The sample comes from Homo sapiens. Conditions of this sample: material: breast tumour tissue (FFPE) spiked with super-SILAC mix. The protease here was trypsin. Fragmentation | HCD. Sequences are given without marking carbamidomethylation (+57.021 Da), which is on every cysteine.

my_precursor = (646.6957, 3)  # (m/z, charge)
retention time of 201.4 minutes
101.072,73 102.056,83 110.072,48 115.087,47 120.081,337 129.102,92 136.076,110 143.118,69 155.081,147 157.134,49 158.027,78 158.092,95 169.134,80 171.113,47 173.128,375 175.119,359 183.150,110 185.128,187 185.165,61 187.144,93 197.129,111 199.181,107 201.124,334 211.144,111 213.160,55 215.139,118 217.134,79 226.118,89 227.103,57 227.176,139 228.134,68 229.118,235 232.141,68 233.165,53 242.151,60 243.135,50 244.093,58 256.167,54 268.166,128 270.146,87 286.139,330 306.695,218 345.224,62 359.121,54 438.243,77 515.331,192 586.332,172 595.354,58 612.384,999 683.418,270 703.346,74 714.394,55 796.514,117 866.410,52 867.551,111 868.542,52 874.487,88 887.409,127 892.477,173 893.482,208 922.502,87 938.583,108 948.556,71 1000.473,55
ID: SLSLQDNELAALAPGLLGR
P(correct): 0.99
Modified residues: none; Calculated monoisotopic mass: 1937.0582 Da; Precursor mass error: +3.6 ppm; Matched intensity: 61%; Bonds covered: 11 of 18; Protein: Leucine-rich repeat-containing protein 26 (LRRC26, Q2I0M4); Organism: Homo sapiens; Order not shown by the fragments: S1-L2, S3-E8, G15-L16
Annotation: 101.072 imm(Q) | 102.056 imm(E) | 143.118 int GL-CO | 155.081 int PG | 157.134 int LA-CO | 158.092 y1-NH3 | 171.113 int GL | 173.128 a2 | 175.119 y1 | 185.128 int LA | 199.181 int LL-CO | 201.124 b2 | 215.139 int EL-CO | 226.118 int APG | 227.176 int LL | 232.141 y2 | 242.151 int LQ | 243.135 int EL | 244.093 int QD | 256.167 int LAA | 268.166 int PGL | 270.146 b3-H2O | 306.695 y6²⁺ | 345.224 y3 | 359.121 int DNE | 515.331 y5 | 595.354 y6-NH3 | 612.384 y6 | 683.418 y7 | 796.514 y8 | 867.551 y9 | 887.409 b8 | 938.583 y10